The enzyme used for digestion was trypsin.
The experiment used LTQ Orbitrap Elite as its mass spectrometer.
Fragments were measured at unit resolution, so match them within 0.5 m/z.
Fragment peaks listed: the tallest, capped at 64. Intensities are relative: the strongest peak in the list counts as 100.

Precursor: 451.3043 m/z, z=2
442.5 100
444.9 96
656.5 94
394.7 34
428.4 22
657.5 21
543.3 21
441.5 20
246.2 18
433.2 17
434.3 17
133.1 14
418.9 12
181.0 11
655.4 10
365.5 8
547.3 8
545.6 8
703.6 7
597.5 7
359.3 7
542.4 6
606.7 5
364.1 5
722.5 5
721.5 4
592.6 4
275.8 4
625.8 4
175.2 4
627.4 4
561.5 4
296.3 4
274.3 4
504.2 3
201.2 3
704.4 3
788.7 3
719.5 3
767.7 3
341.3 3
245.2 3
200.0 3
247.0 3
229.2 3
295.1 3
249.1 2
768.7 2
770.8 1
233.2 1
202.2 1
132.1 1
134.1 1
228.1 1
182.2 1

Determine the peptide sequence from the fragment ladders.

Neutral mass 900.594 Da (precursor m/z 451.3043, 2+).

The y series is read from the C-terminus and starts from water plus a proton (19.018):
y? 181.0: +162.0 = residues not identified by this step
y? 296.3: +115.3 = D
y? 428.4: +132.1 = residues not identified by this step
y? 543.3: +114.9 = D
y? 656.5: +113.2 = L/I
y? 788.7: +132.2 = residues not identified by this step
The last y ion falls 112.9 short of MH+, which corresponds to L/I

b series, N-terminal residue first, counted from a proton (1.007):
b2 246.2: +245.2 = a gap that may be M + N (this step gives no order)
b3 359.3: +113.1 = L/I
b? 721.5: +362.2 = residues not identified by this step
MH+ less water exceeds the last b ion by 162.1, corresponding to residues not identified by this step

Reading, N- to C-terminus: L[132.2]LD[132.1]D[162.0] (unresolved stretches are given as masses). Read L as L or I.

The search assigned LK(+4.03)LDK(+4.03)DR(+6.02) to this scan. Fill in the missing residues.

K(+4.03) weighs 132.120, for the gap of 132.2.
K(+4.03) weighs 132.120, for the gap of 132.1.
R(+6.02) weighs 162.121, for the gap of 162.0.
The whole peptide comes to 900.594 Da, against 900.594 measured.

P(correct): 99%
Peak identities:
* 442.5 = precursor-H2O++
* 656.5 = y5
* 394.7 = y6++
* 428.4 = y3
* 657.5 = y5 M+1
* 543.3 = y4
* 246.2 = b2
* 181.0 = y1
* 703.6 = b6-H2O
* 359.3 = b3
* 721.5 = b6
* 296.3 = y2
* 788.7 = y6
* 341.3 = b3-H2O
* 229.2 = b2-NH3